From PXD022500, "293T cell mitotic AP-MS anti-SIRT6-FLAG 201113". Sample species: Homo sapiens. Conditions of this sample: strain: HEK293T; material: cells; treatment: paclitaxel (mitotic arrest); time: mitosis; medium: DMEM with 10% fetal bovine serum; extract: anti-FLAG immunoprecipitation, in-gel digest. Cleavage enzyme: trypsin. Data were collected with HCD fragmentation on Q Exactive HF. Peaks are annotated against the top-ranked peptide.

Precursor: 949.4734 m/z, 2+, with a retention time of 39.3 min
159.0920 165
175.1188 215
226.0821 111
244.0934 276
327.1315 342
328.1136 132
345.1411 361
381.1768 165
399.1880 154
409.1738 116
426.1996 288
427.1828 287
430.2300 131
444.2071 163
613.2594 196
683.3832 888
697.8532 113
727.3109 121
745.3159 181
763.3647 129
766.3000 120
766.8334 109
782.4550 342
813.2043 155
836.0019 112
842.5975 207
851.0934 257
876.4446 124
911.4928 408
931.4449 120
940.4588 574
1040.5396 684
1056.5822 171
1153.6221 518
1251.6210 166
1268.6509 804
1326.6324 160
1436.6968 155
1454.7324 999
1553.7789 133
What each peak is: y4 at 430.2300 | y6 at 683.3832 | y7 at 782.4550 | y8 at 911.4928 | y9 at 1040.5396 | y10 at 1153.6221 | y11 at 1268.6509 | y12 at 1454.7324 | b2 at 244.0934 | b3 at 345.1411 | b4 at 444.2071 | b6 at 745.3159 | y11-17 at 1251.6210 | b2-18 at 226.0821 | b3-18 at 327.1315 | b3-17 at 328.1136 | b4-18 at 426.1996 | b4-17 at 427.1828 | b5-17 at 613.2594 | b6-18 at 727.3109 | p-18^2 at 940.4588 | imm. W at 159.0920
Candidates:
- QDTVWDIEEVPRPEGK (secure)
PTMs: none
Theoretical neutral mass: 1896.9218 Da
Mass error: +5.5 ppm
Matched intensity: 75%
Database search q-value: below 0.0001
Observed mass: 1896.932 Da